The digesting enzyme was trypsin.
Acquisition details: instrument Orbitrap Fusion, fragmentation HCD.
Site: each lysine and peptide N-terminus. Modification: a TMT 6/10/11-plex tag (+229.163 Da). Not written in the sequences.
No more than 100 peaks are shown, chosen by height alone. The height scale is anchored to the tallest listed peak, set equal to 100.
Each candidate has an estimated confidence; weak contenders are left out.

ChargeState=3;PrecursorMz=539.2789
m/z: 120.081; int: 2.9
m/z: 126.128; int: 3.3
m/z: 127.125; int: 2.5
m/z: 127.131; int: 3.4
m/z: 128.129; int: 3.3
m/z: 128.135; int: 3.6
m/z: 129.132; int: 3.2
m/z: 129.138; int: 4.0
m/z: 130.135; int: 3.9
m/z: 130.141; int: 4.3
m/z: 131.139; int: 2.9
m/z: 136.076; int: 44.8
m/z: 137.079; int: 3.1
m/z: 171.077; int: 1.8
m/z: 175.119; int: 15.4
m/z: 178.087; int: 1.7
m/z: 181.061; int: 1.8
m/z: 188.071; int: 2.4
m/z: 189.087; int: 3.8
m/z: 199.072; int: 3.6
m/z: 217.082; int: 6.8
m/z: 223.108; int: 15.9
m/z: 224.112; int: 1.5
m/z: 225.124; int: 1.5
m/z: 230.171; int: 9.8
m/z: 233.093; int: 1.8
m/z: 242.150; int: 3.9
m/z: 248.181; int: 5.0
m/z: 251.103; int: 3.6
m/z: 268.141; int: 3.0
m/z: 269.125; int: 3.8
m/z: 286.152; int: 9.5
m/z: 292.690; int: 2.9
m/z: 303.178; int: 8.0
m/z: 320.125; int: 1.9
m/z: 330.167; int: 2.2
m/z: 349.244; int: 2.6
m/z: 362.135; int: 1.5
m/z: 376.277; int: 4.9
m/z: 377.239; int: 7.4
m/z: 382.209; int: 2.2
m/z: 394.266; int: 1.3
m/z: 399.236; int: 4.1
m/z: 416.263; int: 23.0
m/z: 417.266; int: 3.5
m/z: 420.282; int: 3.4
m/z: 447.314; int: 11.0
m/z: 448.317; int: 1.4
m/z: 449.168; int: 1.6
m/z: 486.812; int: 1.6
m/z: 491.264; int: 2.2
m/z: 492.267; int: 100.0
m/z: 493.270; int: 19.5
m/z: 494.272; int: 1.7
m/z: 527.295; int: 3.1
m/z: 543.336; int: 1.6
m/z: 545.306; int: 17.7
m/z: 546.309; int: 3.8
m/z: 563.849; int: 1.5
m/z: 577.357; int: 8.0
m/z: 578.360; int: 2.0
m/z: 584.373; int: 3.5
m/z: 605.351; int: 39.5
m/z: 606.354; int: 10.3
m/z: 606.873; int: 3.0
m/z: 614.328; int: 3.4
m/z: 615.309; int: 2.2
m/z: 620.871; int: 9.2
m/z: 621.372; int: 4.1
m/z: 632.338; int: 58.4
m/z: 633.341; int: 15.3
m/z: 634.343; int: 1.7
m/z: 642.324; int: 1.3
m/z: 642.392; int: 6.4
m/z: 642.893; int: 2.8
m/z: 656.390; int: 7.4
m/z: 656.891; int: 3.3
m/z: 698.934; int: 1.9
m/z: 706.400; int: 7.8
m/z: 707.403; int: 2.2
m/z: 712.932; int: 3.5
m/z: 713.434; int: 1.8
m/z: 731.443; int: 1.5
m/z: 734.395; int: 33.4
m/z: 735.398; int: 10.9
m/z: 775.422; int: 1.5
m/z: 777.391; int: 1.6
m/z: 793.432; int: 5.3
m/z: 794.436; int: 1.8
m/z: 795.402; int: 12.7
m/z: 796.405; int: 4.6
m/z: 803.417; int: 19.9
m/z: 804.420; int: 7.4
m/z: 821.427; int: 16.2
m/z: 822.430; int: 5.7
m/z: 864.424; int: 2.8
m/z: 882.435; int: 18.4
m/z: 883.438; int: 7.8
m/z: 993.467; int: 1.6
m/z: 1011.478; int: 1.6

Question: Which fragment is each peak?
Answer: 175.119 (y1 +R) | 303.178 (y2 +Q) | 416.263 (y3 +L) | 545.306 (y4 +E) | 632.338 (y5 +S) | 795.402 (y6 +Y) | 882.435 (y7 +S) | 1011.478 (y8 +E) | 377.239 (b1 +F) | 492.267 (b2 +D) | 605.351 (b3 +I) | 734.395 (b4 +E) | 821.427 (b5 +S) | 286.152 (y2-NH3) | 399.236 (y3-NH3) | 527.295 (y4-H2O) | 614.328 (y5-H2O) | 615.309 (y5-NH3) | 777.391 (y6-H2O) | 864.424 (y7-H2O) | 993.467 (y8-H2O) | 803.417 (b5-H2O) | 349.244 (a1) | 577.357 (a3) | 706.400 (a4) | 793.432 (a5) | 189.087 (internal ES-CO) | 199.072 (internal ES-H2O) | 217.082 (internal ES) | 223.108 (internal SY-CO) | 233.093 (internal SY-H2O) | 242.150 (internal LQ) | 251.103 (internal SY) | 330.167 (internal IES) | 120.081 (immonium F) | 136.076 (immonium Y) | 230.171 (intact tag) | 126.128 (reporter ion) | 127.125 (reporter ion) | 127.131 (reporter ion) | 128.129 (reporter ion) | 128.135 (reporter ion) | 129.132 (reporter ion) | 129.138 (reporter ion) | 130.135 (reporter ion) | 130.141 (reporter ion) | 131.139 (reporter ion) | 137.079 (immonium Y iso1) | 224.112 (internal SY-CO iso1) | 417.266 (y3 iso1) | 493.270 (b2 iso1) | 494.272 (b2 iso2) | 546.309 (y4 iso1) | 578.360 (a3 iso1) | 606.354 (b3 iso1) | 633.341 (y5 iso1) | 634.343 (y5 iso2) | 707.403 (a4 iso1) | 735.398 (b4 iso1) | 794.436 (a5 iso1) | 796.405 (y6 iso1) | 804.420 (b5-H2O iso1) | 822.430 (b5 iso1) | 883.438 (y7 iso1)

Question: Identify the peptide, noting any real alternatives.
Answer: FDIESYSELQR - 0.99